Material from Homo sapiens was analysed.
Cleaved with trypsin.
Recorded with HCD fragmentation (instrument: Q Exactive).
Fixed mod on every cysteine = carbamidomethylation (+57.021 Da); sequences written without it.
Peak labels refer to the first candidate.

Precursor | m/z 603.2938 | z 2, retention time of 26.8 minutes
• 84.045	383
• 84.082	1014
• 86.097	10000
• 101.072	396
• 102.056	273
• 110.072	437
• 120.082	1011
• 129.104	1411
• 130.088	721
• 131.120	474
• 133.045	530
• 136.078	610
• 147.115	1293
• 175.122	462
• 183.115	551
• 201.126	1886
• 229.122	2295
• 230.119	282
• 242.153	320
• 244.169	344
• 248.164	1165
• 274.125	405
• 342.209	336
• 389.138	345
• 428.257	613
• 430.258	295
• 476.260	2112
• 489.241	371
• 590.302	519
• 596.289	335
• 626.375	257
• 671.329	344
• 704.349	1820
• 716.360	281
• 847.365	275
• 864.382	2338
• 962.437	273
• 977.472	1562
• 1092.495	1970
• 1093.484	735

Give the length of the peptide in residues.
Length: 10 residues.

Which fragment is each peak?
84.082: immonium K-NH3
86.097: immonium L/I
129.104: y1-H2O
130.088: y1-NH3
133.045: immonium C(cam)
147.115: y1
201.126: a2
229.122: b2
248.164: y2
274.125: internal LC
342.209: b3
476.260: y4
489.241: y8^2
590.302: y5
704.349: y6
864.382: y7
977.472: y8
1092.495: y9

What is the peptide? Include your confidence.
  IDLCNNPMTK | 0.99

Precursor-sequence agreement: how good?
Taking 603.2863 as the calculated m/z, the error equals +12.4 ppm.

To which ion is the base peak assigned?
Assignment for m/z 86.097: immonium L/I, i.e. the immonium ion of leucine or isoleucine.

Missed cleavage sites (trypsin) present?
The peptide contains none.